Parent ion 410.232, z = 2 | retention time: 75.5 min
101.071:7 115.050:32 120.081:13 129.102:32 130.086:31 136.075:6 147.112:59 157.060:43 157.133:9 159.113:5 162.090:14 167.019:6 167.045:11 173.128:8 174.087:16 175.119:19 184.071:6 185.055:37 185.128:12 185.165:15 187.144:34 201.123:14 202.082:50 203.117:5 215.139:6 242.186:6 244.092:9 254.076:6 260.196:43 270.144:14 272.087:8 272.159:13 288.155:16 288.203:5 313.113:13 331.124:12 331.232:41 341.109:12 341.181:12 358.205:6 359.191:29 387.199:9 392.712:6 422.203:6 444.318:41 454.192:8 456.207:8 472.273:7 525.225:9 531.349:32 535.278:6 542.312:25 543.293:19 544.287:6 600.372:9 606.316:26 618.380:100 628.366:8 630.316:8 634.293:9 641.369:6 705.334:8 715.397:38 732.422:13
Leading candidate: SNSSLALK
How sure: very high
Alternative assignments: none
Mods: none | Monoisotopic mass: 818.4498 Da | Backbone bonds with an ion: 7 of 7 | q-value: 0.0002 | Taxon: Vibrio cholerae | Measured neutral mass: 818.449 Da
Ion assignments: 147.112 y1; 260.196 y2; 331.232 y3; 444.318 y4; 531.349 y5; 618.380 y6; 732.422 y7; 202.082 b2; 129.102 y1-H2O; 130.086 y1-NH3; 242.186 y2-H2O; 600.372 y6-H2O; 715.397 y7-NH3; 358.205 y7-NH3^2; 184.071 b2-H2O; 185.055 b2-NH3; 272.087 b3-NH3; 174.087 a2; 157.133 internal LA-CO; 173.128 internal SL-CO; 185.128 internal LA; 201.123 internal SL; 270.144 internal SSL-H2O; 272.159 internal SLA; 288.155 internal SSL; 359.191 internal SSLA

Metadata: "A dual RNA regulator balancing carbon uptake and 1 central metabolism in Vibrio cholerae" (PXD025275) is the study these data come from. Sample organism: Vibrio cholerae O1 biovar El Tor str. N16961. Anti-FLAG co-immunoprecipitation from mid-log LB cultures; SP3 cleanup, reduction, alkylation, trypsin digestion; nanoLC on Acclaim PepMap C18 (50 cm) coupled to Q Exactive Plus; Proteome Discoverer SequestHT search. enzyme=trypsin. Acquisition details: instrument Q Exactive Plus, fragmentation HCD.